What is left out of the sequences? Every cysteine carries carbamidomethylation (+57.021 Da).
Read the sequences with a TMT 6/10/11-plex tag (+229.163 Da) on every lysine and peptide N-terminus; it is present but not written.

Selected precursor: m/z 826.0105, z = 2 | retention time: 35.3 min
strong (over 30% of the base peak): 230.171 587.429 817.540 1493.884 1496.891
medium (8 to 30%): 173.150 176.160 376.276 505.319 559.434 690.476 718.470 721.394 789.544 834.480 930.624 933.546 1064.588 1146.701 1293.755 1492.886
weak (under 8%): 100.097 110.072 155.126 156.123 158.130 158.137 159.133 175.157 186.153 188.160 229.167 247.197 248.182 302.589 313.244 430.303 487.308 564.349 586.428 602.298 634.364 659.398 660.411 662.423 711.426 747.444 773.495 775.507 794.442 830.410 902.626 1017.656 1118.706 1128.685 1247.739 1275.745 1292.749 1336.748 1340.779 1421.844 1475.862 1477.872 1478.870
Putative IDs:
1) KMVISEEK (0.99)
PTMs: only the fixed ones
Mass error: +4.2 ppm
Share of listed intensity explained: 64%
Bond coverage: 7 of 7
Source protein: Titin (Ttn, A2ASS6)
Position in protein: 10125-10132
Observed mass: 1650.006 Da
Order not fixed by the main ion series: none
Interpreted peaks: cleaved tag = 230.171, y1 = 376.276, y2-H2O = 487.308, y2 = 505.319, a1 = 559.434, b1 = 587.429, y3 = 634.364, a2 = 690.476, b2 = 718.470, y4 = 721.394, a3 = 789.544, b3 = 817.540, y5 = 834.480, a4 = 902.626, b4 = 930.624, y6 = 933.546, b5 = 1017.656, y7 = 1064.588, a6 = 1118.706, b6-H2O = 1128.685, b6 = 1146.701, a7 = 1247.739, b7 = 1275.745

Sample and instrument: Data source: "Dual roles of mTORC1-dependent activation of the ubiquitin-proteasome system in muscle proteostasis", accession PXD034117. Species sampled: Mus musculus. The sample: material: skeletal muscle. The sample was digested using trypsin. Instrument | Q Exactive HF.